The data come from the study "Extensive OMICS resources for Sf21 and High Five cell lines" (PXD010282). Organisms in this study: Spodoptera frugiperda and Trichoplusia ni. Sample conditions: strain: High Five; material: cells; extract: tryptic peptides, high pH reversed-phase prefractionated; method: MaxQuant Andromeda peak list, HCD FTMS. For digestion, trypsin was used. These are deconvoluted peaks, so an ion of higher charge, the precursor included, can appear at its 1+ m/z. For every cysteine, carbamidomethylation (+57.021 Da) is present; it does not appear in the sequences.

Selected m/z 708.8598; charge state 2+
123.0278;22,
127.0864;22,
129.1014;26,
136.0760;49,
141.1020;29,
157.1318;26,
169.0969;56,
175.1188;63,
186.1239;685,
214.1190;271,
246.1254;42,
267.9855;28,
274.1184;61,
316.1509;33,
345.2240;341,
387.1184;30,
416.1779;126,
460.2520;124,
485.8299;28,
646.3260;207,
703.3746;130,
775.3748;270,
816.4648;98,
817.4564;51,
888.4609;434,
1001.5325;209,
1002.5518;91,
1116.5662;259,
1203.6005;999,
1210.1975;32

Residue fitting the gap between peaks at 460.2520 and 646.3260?
The residue matching the gap of 186.0740 is tryptophan (W), residue mass 186.0793.

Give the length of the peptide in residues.
It contains 12 residues.

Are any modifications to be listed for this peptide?
Yes: deamidation on N9.

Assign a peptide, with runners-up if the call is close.
NVSDILEWN[Deamidated]GIR
Est. probability: 99%

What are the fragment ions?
{"y1": 175.1188, "y3": 345.2240, "y4": 460.2520, "y5": 646.3260, "y6": 775.3748, "y7": 888.4609, "y8": 1001.5325, "y9": 1116.5662, "y10": 1203.6005, "b2": 214.1190, "b4": 416.1779, "a2": 186.1239, "SDI internal": 316.1509}

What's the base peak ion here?
The ion y10 accounts for m/z 1203.6005: the last 10 residues (SDILEWNGIR), charge 1+.

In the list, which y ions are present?
y1, y3, y4, y5, y6, y7, y8, y9 and y10.

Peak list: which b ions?
b2 and b4.

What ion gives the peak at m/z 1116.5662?
At m/z 1116.5662: y9, corresponding to the last 9 residues (DILEWNGIR), charge 1+.